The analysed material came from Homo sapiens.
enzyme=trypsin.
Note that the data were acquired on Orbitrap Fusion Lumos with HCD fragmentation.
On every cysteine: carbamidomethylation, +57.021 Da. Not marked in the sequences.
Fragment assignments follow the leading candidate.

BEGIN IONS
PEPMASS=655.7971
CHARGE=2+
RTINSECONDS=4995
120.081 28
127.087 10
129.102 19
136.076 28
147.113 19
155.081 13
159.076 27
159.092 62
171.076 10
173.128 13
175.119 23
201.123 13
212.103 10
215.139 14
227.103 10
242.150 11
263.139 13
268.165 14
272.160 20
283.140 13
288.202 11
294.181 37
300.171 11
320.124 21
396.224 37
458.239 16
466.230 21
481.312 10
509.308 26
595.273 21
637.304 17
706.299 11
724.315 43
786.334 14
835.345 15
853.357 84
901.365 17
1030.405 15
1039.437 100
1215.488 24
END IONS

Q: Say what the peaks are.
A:
y1+ +K: 147.113
y2+ +F: 294.181
y4+ +GD: 466.230
y5+ +E: 595.273
y6+ +E: 724.315
y7+ +E: 853.357
y8+ +W: 1039.437
b2+ +TG: 159.076
b3+ +L: 272.160
b4+ +W: 458.239
y1-H2O+: 129.102
y6-H2O+: 706.299
y7-H2O+: 835.345
int(LW): 300.171
int(GDF): 320.124
imm F: 120.081
imm W: 159.092

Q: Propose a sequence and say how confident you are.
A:
1. TGLWEEEGDFK (99%)